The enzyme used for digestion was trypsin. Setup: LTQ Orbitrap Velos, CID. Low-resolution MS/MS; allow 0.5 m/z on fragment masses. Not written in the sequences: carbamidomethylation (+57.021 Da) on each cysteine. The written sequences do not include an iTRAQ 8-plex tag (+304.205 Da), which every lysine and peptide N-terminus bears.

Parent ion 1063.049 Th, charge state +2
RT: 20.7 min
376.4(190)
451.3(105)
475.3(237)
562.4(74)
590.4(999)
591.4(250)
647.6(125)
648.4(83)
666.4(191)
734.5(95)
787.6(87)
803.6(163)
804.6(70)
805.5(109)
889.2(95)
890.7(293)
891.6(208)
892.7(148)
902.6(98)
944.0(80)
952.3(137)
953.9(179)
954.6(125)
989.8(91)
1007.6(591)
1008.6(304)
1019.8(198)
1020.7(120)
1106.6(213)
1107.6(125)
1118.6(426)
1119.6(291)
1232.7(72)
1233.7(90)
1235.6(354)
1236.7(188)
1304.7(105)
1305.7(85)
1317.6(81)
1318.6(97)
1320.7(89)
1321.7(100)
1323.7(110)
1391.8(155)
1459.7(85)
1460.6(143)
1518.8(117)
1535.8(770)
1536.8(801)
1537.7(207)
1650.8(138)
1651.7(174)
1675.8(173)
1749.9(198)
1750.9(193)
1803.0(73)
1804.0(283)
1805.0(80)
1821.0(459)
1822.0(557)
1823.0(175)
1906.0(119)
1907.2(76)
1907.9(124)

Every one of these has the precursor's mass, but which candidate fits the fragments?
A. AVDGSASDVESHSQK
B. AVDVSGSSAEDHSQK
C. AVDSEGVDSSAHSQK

Option A. b and y ions matched in the spectrum: 23 for A, 12 for B and 10 for C.

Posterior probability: 0.99
What each peak is: 376.4 b1; 451.3 y1; 475.3 b2; 590.4 b3; 591.4 b3 M+1; 666.4 y3; 734.5 b5; 787.6 b6-H2O; 803.6 y4; 804.6 y4 M+1; 805.5 b6; 890.7 y5; 891.6 y5 M+1; 1007.6 b8; 1008.6 b8 M+1; 1106.6 b9; 1107.6 b9 M+1; 1118.6 y7; 1119.6 y7 M+1; 1233.7 y8; 1235.6 b10; 1236.7 b10 M+1; 1304.7 b11-H2O; 1305.7 b11-H2O M+1; 1320.7 y9; 1391.8 y10; 1459.7 b12; 1518.8 y12-NH3 or a13; 1535.8 y12; 1536.8 y12 M+1; 1650.8 y13; 1651.7 y13 M+1; 1749.9 y14; 1750.9 y14 M+1